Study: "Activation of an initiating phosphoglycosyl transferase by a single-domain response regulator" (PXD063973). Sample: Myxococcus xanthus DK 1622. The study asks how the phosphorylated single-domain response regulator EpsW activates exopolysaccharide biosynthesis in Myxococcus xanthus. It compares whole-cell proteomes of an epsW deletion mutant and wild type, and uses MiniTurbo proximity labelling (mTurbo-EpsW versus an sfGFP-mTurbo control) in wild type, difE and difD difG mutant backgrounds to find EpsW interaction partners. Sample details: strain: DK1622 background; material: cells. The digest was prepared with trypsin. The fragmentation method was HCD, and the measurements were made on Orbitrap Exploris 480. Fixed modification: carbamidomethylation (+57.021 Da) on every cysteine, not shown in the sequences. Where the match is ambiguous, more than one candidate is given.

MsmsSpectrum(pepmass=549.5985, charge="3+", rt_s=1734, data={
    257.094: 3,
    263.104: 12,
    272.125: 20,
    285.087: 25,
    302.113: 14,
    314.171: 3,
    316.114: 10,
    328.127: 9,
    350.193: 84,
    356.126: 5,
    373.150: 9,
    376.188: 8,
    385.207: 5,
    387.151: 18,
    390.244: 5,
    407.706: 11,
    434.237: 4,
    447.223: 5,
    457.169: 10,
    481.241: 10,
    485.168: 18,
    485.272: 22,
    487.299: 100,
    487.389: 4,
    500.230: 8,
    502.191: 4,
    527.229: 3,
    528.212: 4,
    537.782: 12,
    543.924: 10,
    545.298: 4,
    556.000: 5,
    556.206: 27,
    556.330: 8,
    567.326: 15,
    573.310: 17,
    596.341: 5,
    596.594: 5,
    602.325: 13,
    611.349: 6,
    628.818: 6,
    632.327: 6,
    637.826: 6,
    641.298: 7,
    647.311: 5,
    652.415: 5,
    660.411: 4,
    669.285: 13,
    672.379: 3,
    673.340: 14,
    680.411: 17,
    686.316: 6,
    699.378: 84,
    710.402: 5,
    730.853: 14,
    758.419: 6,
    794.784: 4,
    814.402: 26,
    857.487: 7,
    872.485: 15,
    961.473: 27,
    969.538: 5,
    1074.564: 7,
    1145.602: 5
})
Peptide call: WDAEALFDPDPSKR
Assignment confidence: 99%
Elemental formula: C74H107N19O24
Precursor error: +0.0 ppm
Protein match: Polyketide synthase (MXAN_4528, Q1D3S7)
Taxon: Myxococcus xanthus
Neutral mass: 1645.774 Da
Order taken from the database: S12-R14
Annotation: {"263.104": "int. FD", "272.125": "int. AEA", "302.113": "b2", "314.171": "int. EAL", "316.114": "int. DAE", "350.193": "y6++", "373.150": "b3", "376.188": "int. LFD", "385.207": "int. AEAL", "387.151": "int. DAEA", "390.244": "y3", "407.706": "y7++", "447.223": "int. ALFD", "481.241": "y8++", "487.299": "y4", "502.191": "b4", "537.782": "y9++", "543.924": "precursor-NH3+++", "602.325": "y5", "628.818": "y11-H2O++", "637.826": "y11++", "673.340": "y12++", "686.316": "b6", "699.378": "y6", "730.853": "y13++", "814.402": "y7", "961.473": "y8", "1074.564": "y9", "1145.602": "y10"}